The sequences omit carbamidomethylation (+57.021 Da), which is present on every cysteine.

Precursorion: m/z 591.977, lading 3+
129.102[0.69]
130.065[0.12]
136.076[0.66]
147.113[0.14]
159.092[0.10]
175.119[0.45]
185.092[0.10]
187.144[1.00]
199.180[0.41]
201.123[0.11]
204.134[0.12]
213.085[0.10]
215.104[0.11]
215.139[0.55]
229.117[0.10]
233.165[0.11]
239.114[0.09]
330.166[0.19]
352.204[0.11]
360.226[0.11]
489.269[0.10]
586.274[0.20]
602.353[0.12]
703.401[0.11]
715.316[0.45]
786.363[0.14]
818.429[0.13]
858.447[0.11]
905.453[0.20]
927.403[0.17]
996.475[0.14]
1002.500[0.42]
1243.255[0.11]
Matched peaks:
129.102: y1-H2O
147.113: y1
187.144: a2
215.139: b2
330.166: int TLD
352.204: y6++
360.226: y3
489.269: y4
602.353: y5
703.401: y6
818.429: y7
905.453: y8
Assignment: TITLDVEPSDTIENVK
Confidence: high, 99%
Chemical formula: C76H128N18O30; Calculated monoisotopic mass: 1772.9044 Da; Matched intensity: 44%

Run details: Protease for the digest: trypsin. Run on Q Exactive Plus.